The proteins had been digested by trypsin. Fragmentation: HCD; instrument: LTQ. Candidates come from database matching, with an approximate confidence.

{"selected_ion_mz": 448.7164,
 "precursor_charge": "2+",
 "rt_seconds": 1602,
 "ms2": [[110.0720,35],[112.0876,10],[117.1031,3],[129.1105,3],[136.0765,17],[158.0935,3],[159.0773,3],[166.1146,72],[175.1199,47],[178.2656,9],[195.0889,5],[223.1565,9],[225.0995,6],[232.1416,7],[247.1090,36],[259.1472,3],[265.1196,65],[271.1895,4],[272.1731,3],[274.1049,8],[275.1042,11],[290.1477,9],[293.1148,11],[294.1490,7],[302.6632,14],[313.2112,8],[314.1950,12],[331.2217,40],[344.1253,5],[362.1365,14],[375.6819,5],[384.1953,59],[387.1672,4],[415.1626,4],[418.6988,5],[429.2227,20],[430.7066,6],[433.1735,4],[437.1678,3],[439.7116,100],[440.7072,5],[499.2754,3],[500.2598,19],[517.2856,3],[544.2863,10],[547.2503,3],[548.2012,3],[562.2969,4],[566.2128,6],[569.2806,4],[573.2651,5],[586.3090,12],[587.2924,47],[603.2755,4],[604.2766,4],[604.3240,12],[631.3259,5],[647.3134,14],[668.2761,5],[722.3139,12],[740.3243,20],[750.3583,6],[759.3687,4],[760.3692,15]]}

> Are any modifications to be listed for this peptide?
No, nothing to report.

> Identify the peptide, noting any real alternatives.
#1 EYSADRR | 99%

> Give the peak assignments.
175.1199 → y1
331.2217 → y2
517.2856 → y4
259.1472 → y4²⁺
604.3240 → y5
302.6632 → y5²⁺
384.1953 → y6²⁺
293.1148 → b2
566.2128 → b5
722.3139 → b6
158.0935 → y1-NH3
313.2112 → y2-H2O
314.1950 → y2-NH3
429.2227 → y3-NH3
499.2754 → y4-H2O
500.2598 → y4-NH3
586.3090 → y5-H2O
587.2924 → y5-NH3
294.1490 → y5-NH3²⁺
750.3583 → y6-NH3
375.6819 → y6-NH3²⁺
275.1042 → b2-H2O
362.1365 → b3-H2O
433.1735 → b4-H2O
548.2012 → b5-H2O
265.1196 → a2
439.7116 → p-H2O²⁺
159.0773 → SA internal
274.1049 → SAD internal
437.1678 → YSAD internal
112.0876 → Imm-R-NH3
136.0765 → Imm-Y